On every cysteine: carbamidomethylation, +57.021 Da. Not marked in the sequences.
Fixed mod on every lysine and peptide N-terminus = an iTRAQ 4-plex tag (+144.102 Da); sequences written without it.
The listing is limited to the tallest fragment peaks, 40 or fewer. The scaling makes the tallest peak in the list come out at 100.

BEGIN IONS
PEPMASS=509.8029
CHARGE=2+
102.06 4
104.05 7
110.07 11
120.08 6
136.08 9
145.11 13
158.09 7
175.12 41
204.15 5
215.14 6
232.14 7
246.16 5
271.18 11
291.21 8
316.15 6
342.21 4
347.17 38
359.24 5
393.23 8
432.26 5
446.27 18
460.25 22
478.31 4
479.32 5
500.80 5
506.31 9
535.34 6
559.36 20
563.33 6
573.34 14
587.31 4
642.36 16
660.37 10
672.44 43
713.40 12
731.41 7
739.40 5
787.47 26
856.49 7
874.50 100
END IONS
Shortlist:
1. SDLLSAIR	near certain, 99%
Theoretical neutral mass: 1017.5940 Da | Matched intensity: 61% | Cleavages seen: 7 of 7 | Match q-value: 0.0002 | Source protein: Actin-binding protein WASF2 (Wasf2, Q8BH43) | Taxon: Mus musculus | Neutral mass: 1017.591 Da
Fragment annotation: 145.11: cleaved tag, 158.09: y1-NH3, 175.12: y1, 204.15: a1, 232.14: b1, 271.18: y2-NH3, 342.21: y3-NH3, 347.17: b2, 359.24: y3, 432.26: a3, 446.27: y4, 460.25: b3, 500.80: parent-H2O(2+), 559.36: y5, 573.34: b4, 642.36: b5-H2O, 660.37: b5, 672.44: y6, 713.40: b6-H2O, 731.41: b6, 787.47: y7

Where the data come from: Sample origin: Mus musculus. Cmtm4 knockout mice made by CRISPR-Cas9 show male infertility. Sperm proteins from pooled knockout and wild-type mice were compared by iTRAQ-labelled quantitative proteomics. Sample conditions: material: sperm; itraq mix: Cmtm4 knockout and wild type. Cleaved with trypsin. The mass spectrometer used for acquisition was Q Exactive.